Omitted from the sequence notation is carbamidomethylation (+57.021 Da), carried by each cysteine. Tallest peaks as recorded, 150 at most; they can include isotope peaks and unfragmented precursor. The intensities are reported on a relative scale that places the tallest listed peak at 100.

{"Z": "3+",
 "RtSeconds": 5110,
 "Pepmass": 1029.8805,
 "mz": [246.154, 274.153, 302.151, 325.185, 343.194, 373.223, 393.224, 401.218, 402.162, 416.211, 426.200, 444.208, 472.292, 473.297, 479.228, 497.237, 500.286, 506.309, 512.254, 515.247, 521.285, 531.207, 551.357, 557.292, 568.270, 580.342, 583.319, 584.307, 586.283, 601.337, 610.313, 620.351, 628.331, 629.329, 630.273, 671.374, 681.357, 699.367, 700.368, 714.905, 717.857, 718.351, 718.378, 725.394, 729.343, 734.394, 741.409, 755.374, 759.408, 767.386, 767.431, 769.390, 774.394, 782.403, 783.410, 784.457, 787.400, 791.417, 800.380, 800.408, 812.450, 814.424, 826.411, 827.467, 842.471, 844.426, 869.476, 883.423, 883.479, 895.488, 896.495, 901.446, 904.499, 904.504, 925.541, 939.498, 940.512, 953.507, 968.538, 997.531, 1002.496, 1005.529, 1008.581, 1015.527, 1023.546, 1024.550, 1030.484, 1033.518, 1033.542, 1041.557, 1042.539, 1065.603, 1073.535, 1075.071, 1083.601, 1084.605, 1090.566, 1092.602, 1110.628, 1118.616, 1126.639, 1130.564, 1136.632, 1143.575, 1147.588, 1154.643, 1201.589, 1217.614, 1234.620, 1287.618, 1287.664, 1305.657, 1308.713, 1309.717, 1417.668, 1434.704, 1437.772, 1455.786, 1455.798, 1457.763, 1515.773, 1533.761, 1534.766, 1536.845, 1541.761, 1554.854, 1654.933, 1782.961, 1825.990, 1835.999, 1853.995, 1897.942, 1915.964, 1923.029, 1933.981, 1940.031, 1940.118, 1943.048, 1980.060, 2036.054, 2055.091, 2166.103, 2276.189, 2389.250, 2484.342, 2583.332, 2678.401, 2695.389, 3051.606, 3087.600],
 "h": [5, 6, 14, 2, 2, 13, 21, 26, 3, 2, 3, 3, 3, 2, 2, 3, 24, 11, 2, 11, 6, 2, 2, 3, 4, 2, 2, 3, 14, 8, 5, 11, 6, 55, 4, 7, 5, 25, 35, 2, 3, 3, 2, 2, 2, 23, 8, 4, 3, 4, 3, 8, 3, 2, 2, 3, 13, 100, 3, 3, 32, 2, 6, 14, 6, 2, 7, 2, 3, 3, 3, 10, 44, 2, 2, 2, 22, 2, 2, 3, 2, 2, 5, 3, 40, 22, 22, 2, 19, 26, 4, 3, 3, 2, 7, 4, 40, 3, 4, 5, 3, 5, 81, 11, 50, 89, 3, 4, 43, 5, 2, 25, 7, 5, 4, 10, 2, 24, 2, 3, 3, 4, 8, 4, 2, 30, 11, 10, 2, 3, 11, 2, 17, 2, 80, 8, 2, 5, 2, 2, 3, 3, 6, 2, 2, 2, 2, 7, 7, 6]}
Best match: APSSTAALLQTIPGFVVEASGGEIGNNLFAR
How sure: secure, 99%
PTMs: none
Precursor error: +5.2 ppm
Bonds covered: 24 of 30
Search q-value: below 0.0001
Precursor neutral mass: 3086.620 Da
Annotated peaks: 246.154 (y2), 302.151 (internal PGF), 393.224 (y3), 401.218 (internal PGFV), 416.211 (a5), 426.200 (b5-H2O), 444.208 (b5), 497.237 (b6-H2O), 500.286 (internal PGFVV), 506.309 (y4), 515.247 (b6), 568.270 (b7-H2O), 586.283 (b7), 620.351 (y5), 629.329 (internal PGFVVE), 671.374 (a8), 681.357 (b8-H2O), 699.367 (b8), 717.857 (y14^2), 734.394 (y6), 767.386 (y15^2), 774.394 (y7-NH3), 784.457 (a9), 791.417 (y7), 812.450 (b9), 904.499 (y8), 940.512 (b10), 1015.527 (y9-H2O), 1023.546 (b11-H2O), 1024.550 (b11-H2O+i), 1033.542 (y9), 1041.557 (b11), 1073.535 (y10-NH3), 1090.566 (y10), 1130.564 (y11-NH3), 1136.632 (b12-H2O), 1147.588 (y11), 1154.643 (b12), 1234.620 (y12), 1305.657 (y13), 1308.713 (b14), 1309.717 (b14+i), 1417.668 (y14-NH3), 1434.704 (y14), 1437.772 (b15-H2O), 1455.786 (b15), 1533.761 (y15), 1534.766 (y15+i), 1536.845 (b16-H2O), 1554.854 (b16), 1782.961 (b18), 1835.999 (b19-H2O), 1853.995 (b19), 1915.964 (y19-H2O), 1923.029 (b20-H2O), 1933.981 (y19), 1980.060 (b21-H2O), 2055.091 (b22), 2166.103 (b23-H2O), 2276.189 (y22), 2389.250 (y23), 2484.342 (y24-H2O), 2695.389 (b28), 3087.600 (p)

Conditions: Sample: Flavobacterium johnsoniae. Experimental condition: medium: CYE medium. Cleavage enzyme: trypsin. Source instrument: timsTOF Pro.